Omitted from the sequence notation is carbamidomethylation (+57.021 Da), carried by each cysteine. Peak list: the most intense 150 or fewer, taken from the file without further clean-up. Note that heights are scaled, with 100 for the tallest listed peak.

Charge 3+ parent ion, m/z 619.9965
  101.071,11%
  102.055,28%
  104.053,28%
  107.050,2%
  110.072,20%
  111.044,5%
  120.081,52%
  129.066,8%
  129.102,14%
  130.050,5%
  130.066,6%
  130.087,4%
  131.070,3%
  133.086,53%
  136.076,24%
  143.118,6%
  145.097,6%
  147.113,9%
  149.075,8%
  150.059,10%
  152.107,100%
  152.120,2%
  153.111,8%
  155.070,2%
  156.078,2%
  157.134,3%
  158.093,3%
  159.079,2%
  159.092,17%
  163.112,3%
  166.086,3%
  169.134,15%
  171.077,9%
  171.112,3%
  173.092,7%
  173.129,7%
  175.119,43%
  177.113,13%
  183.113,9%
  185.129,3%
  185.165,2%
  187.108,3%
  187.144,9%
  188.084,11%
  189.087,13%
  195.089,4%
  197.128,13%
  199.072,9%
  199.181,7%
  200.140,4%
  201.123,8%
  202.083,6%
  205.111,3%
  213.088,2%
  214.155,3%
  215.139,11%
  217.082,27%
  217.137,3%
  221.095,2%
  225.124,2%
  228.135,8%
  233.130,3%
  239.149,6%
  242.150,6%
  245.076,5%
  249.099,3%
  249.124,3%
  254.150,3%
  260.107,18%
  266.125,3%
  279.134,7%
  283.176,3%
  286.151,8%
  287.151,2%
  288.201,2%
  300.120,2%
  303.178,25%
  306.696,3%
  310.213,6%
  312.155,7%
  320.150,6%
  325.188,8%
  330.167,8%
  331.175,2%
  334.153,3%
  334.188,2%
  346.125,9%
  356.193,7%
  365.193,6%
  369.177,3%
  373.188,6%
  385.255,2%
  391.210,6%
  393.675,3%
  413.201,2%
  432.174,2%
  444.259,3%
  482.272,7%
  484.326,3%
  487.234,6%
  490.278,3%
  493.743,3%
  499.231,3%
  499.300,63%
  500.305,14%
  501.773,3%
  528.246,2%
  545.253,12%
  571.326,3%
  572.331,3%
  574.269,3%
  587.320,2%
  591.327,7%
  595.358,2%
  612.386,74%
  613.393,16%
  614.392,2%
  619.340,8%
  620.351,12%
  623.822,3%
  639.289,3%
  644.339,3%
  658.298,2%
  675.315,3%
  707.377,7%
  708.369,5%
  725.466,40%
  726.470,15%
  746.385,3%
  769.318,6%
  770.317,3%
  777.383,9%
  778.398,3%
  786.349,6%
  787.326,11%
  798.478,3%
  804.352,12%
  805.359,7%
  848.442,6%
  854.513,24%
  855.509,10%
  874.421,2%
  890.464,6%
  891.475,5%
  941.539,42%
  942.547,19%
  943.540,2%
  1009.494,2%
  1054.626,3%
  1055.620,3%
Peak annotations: 101.071 immonium Q; 102.055 immonium E; 104.053 immonium M; 158.093 y1-NH3; 175.119 y1; 260.107 b2; 286.151 y2-NH3; 303.178 y2; 306.696 y4++; 312.155 internal EIS-H2O; 330.167 internal EIS; 356.193 internal QLN; 373.188 b3; 432.174 internal NSTE; 482.272 y3-NH3; 487.234 b4; 499.300 y3; 500.305 y3 isotope; 574.269 b5; 595.358 y4-NH3; 612.386 y4; 613.393 y4 isotope; 614.392 y4 2nd isotope; 675.315 b6; 725.466 y5; 726.470 y5 isotope; 778.398 b13++; 786.349 b7-H2O; 787.326 b7-NH3; 804.352 b7; 805.359 b7 isotope; 854.513 y6; 855.509 y6 isotope; 941.539 y7; 942.547 y7 isotope; 1054.626 y8
Best match: MQLNSTEISELIK[Crotonyl]QR [confident]
Chemical formula: C79H136N22O27S
Calculated monoisotopic mass: 1856.9666 Da
Precursor error: +0.6 ppm
Explained intensity: 41%
Source protein: ATP synthase subunit alpha (atpA, P0ABB2)
Location: 1-15
Neutral mass: 1856.968 Da

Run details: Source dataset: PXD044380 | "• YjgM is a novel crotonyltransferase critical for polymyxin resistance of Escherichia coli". Organism: Escherichia coli. Sample details: material: whole-cell protein; genotype: wild type; extract: crotonyl-lysine peptide enrichment. enzyme=trypsin. Setup: Q Exactive, HCD.